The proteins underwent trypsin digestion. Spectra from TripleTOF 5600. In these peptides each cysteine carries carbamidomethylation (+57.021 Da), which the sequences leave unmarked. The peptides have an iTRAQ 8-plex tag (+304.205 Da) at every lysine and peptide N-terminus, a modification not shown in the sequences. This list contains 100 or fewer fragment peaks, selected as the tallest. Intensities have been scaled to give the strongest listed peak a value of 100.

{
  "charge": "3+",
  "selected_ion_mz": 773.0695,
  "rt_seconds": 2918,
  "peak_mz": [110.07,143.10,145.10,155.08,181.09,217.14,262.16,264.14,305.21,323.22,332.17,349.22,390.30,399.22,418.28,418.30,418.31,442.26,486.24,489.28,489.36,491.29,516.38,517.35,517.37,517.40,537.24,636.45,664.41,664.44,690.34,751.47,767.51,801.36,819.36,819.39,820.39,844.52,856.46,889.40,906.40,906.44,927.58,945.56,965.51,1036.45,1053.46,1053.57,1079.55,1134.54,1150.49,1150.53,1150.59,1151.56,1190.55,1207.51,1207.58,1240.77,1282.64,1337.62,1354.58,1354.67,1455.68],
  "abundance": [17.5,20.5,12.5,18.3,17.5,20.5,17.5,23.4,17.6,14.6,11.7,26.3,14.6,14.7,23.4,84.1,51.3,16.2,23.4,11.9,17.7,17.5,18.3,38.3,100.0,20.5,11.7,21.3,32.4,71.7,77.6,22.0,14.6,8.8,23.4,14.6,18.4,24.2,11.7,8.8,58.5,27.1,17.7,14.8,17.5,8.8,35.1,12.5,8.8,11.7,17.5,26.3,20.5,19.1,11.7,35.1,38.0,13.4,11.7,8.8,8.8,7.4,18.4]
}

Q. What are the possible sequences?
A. LVFPTTFGPFSEGFSHSR
Match confidence: firm

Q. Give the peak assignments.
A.
y4: 486.24
y6: 690.34
y7: 819.36
y8: 906.40
y9: 1053.46
y10: 1150.53
y13: 1455.68
b1: 418.30
b2: 517.37
b3: 664.44
y7-H2O: 801.36
y9-NH3: 1036.45
y12-NH3: 1337.62
b5-H2O: 844.52
b6-H2O: 945.56
a1: 390.30
a3: 636.45
immonium H: 110.07